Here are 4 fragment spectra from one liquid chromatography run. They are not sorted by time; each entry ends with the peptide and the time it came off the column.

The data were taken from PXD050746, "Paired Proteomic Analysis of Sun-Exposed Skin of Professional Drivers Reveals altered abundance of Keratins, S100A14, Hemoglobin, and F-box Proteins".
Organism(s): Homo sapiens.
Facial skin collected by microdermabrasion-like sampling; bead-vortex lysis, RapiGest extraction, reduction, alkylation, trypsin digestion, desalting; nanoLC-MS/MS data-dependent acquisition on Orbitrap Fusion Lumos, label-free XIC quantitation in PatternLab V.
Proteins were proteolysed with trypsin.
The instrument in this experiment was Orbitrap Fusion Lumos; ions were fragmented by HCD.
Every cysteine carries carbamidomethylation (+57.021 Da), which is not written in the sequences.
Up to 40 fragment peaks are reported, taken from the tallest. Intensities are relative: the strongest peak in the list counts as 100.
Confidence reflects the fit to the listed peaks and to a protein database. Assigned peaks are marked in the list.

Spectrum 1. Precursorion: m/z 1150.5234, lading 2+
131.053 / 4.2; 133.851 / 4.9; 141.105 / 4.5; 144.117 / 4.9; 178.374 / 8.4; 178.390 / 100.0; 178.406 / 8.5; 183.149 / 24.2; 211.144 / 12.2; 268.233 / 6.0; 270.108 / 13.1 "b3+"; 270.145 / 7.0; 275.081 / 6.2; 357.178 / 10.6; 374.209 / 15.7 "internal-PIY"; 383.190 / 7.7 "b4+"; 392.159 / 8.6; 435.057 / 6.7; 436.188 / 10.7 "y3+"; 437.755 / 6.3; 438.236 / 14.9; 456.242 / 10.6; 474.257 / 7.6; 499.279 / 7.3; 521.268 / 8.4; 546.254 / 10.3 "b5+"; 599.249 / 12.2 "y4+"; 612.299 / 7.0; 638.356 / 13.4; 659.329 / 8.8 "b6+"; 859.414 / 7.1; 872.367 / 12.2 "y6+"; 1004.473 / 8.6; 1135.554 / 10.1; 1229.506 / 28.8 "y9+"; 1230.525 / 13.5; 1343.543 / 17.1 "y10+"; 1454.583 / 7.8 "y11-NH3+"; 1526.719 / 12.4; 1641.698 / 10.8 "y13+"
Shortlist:
1) GDPIYLGIQNPEMCLYCEK (prob. 0.99)
Retention time: 74.9 min

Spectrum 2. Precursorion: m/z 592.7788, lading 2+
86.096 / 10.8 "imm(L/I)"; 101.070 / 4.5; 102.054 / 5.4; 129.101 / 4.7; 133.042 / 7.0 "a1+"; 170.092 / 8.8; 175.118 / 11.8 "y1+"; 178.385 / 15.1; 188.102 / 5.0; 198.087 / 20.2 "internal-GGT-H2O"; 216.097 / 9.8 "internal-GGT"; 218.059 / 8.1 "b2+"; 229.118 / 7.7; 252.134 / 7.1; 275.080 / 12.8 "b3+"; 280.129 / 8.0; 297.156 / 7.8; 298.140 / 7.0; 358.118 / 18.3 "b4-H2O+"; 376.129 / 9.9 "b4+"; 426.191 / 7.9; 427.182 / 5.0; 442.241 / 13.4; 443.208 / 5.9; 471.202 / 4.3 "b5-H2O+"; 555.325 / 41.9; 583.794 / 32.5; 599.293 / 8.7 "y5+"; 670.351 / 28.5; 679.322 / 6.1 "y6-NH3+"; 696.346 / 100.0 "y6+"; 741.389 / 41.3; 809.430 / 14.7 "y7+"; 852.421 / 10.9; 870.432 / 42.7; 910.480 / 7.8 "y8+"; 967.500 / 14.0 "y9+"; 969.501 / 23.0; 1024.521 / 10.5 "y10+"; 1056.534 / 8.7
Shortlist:
1) CGGTLPGFGYR (prob. 0.99)
Retention time: 48.8 min

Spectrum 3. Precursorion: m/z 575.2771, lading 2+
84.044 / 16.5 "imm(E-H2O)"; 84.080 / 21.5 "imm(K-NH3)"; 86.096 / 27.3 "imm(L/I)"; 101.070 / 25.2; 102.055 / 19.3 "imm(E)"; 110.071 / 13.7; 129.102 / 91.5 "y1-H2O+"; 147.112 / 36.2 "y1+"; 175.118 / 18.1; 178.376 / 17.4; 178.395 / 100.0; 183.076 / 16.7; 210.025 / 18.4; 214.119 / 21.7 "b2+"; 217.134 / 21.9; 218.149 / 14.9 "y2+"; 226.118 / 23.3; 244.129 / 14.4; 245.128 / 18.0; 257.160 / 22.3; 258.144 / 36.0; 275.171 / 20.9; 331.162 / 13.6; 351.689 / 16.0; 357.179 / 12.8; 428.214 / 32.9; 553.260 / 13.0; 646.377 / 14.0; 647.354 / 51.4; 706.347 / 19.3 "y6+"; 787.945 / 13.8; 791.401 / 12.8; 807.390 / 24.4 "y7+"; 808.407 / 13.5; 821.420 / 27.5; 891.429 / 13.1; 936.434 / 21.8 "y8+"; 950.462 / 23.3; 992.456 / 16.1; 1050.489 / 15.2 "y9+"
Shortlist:
1) VNETEMDIAK (prob. 0.99)
Retention time: 29.9 min

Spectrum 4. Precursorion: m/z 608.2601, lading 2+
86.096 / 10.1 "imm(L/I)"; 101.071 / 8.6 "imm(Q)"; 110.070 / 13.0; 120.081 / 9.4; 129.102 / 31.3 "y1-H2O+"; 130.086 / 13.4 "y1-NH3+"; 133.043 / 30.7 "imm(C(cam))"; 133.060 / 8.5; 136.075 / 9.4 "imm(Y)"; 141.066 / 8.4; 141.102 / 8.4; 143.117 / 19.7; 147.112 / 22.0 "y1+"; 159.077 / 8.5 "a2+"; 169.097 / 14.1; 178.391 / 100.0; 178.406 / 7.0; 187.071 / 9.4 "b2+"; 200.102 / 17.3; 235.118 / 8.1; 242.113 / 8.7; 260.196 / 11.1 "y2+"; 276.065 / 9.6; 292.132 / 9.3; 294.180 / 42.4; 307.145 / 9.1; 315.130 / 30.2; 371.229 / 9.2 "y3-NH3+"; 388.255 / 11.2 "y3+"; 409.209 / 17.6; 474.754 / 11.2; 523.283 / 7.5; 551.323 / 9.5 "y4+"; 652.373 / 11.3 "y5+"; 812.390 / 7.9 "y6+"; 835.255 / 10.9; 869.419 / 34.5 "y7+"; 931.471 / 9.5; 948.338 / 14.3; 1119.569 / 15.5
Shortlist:
1) ADCGCTYQLK (prob. 0.99)
Retention time: 24.8 min